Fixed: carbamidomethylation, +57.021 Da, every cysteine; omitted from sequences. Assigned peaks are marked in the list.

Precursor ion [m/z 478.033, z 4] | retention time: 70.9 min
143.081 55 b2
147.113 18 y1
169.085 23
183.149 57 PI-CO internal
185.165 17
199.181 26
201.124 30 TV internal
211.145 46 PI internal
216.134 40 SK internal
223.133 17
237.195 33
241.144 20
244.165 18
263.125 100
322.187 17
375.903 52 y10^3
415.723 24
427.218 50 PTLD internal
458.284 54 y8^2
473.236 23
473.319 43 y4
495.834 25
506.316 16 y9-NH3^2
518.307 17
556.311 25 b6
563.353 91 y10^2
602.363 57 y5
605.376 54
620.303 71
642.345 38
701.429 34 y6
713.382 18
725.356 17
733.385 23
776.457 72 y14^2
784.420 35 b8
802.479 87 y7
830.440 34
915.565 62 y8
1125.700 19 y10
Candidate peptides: {"AASKPTLDPIITVEGLRK": "99%"}
Molecular formula: C85H149N23O26 | Bond coverage: 10 of 17 | Protein match: Cysteine-rich protein 2-binding protein (KAT14, Q9H8E8) | Neutral mass: 1908.103 Da | Order not fixed by the main ion series: S3-K4, P5-T6, L7-D8, P9-I10, G15-R17

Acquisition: Organism(s): Homo sapiens. Experimental condition: strain: U2OS; treatment: hydroxyurea; time: 2 h; extract: His10-SUMO-2 conjugate purification (denaturing). Cleaved with trypsin. Ions fragmented via HCD.